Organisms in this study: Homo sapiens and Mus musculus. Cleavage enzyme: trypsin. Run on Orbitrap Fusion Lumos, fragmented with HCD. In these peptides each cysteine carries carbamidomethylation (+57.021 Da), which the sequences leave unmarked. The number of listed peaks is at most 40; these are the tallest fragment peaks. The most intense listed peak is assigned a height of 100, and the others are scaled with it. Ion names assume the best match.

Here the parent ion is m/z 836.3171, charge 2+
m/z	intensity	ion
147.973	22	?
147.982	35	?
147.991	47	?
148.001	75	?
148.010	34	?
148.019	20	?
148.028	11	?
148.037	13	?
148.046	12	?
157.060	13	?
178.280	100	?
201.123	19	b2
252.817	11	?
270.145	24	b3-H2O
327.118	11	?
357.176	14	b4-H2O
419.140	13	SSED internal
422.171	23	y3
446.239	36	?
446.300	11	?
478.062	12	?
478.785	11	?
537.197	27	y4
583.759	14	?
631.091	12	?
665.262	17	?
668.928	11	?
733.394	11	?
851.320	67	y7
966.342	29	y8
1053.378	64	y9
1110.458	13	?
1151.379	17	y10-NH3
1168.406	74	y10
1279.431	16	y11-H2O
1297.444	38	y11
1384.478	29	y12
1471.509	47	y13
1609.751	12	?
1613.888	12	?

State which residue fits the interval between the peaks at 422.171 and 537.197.
The spacing of 115.026 matches aspartate (D), whose residue mass is 115.027.

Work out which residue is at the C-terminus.
Lysine, i.e. K.

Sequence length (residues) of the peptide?
It has 15 residues.

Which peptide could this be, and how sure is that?
LSSSEDSDGEQDCDK, very strong

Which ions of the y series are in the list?
y3, y4, y7, y8, y9, y10, y11, y12 and y13.

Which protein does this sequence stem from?
AF4/FMR2 family member 4 (AFF4, Q9UHB7, Homo sapiens), residues 386 to 400; the same sequence is also encoded elsewhere (other genes: 1).

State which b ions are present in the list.
b2.